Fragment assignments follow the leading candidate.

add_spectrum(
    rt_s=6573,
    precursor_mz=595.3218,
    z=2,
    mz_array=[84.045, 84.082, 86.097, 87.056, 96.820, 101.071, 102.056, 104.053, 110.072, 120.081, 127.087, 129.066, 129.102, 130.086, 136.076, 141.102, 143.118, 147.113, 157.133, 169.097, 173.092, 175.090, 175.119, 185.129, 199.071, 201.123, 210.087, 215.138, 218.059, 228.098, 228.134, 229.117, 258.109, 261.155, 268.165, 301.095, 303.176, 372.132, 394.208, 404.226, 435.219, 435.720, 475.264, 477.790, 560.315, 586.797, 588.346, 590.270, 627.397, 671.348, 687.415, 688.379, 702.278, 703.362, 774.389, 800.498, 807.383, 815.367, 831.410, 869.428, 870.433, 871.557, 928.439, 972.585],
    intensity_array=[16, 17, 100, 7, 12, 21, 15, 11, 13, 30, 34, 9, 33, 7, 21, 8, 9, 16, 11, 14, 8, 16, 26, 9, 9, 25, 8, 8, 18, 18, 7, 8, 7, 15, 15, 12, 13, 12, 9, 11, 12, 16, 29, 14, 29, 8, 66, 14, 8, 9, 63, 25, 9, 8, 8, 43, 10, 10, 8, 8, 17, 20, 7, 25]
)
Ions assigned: imm L/I at 86.097; y1 at 175.119; b2 at 218.059; b3-H2O at 301.095; y3 at 303.176; b4-H2O at 372.132; y4 at 404.226; y5 at 475.264; y10-H2O(2+) at 477.790; y6 at 588.346; y7 at 687.415; y8 at 800.498; y10 at 972.585
Assignment: GC(+57.02)TALVIATGAR
Conf.: 99%
Modifications: carbamidomethylation on C2
Formula: C49H88N16O16S
Mass error: +0.5 ppm
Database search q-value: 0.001
Observed mass: 1188.629 Da

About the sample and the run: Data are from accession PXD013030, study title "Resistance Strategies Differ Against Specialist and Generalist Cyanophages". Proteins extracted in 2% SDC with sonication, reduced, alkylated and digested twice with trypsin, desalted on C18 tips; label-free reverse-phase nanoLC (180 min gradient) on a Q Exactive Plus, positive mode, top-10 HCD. Conditions of this sample: organism: Synechococcus; treatment: uninfected. Digestion protease: trypsin. Fragmentation method: HCD.